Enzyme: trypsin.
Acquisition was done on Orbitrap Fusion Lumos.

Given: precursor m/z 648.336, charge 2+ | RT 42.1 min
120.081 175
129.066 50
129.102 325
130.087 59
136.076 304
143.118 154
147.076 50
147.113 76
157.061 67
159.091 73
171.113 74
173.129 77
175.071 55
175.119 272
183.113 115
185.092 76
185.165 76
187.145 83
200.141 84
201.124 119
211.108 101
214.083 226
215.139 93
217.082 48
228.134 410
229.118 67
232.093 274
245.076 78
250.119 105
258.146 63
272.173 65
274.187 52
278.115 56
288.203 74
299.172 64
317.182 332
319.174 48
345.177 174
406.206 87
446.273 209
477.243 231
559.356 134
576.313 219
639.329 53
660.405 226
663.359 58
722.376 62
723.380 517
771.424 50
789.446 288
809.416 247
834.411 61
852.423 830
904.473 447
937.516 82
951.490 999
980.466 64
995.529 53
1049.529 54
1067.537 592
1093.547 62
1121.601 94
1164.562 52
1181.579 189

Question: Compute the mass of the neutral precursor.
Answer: 1294.657 Da, which is the difference m/z − 1.00728 multiplied by 2.

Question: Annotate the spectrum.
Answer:
175.12	y1 +R
319.17	y3 +GS
406.21	y4 +S
477.24	y5 +A
576.31	y6 +V
723.38	y7 +F
852.42	y8 +E
951.49	y9 +V
1121.60	y11 +GI
175.07	b2 +SS
232.09	b3 +G
345.18	b4 +I
834.41	y8-H2O
157.06	b2-H2O
214.08	b3-H2O
147.08	a2
317.18	a4
639.33	precursor-H2O^2
143.12	int(GI-CO)
171.11	int(GI)
201.12	int(VE-CO)
211.11	int(VE-H2O)
229.12	int(VE)
258.15	int(SGI)
120.08	immonium F

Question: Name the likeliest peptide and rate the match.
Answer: SSGIVEFVASGSR, very high, 99%

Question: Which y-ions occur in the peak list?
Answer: y1, y3, y4, y5, y6, y7, y8, y9 and y11.